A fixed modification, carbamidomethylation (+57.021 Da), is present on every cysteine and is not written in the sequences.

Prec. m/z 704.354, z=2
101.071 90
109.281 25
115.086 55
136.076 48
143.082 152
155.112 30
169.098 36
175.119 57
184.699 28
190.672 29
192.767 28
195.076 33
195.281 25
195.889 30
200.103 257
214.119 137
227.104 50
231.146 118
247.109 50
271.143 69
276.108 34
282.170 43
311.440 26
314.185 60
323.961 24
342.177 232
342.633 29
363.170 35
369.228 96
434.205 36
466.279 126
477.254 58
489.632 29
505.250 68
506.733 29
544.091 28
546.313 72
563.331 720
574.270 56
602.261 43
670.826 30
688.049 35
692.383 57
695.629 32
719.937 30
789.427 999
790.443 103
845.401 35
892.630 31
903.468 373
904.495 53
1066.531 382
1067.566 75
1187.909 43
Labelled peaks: 175.119 [y1] | 369.228 [y3] | 466.279 [y4] | 563.331 [y5] | 692.383 [y6] | 789.427 [y7] | 903.468 [y8] | 1066.531 [y9] | 143.082 [b2] | 214.119 [b3] | 342.177 [b4] | 505.250 [b5] | 546.313 [y5-NH3] | 602.261 [b6-NH3] | 115.086 [a2] | 314.185 [a4] | 200.103 [AQ internal] | 227.104 [PE internal] | 271.143 [AAQ internal] | 363.170 [AQY internal] | 434.205 [AAQY internal] | 101.071 [immonium Q] | 136.076 [immonium Y]
Leading candidate: AAAQYNPEPPPPR
Certainty: 99%
Modified residues: none | Share of listed intensity explained: 77% | Bond coverage: 10 of 12 | Protein: Calpain small subunit 1 (CAPNS1, P04632) | Organism: Homo sapiens | Precursor neutral mass: 1406.693 Da | Residues the ladder does not order: none

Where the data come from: The sample was prepared from Homo sapiens. The method of fragmentation was HCD.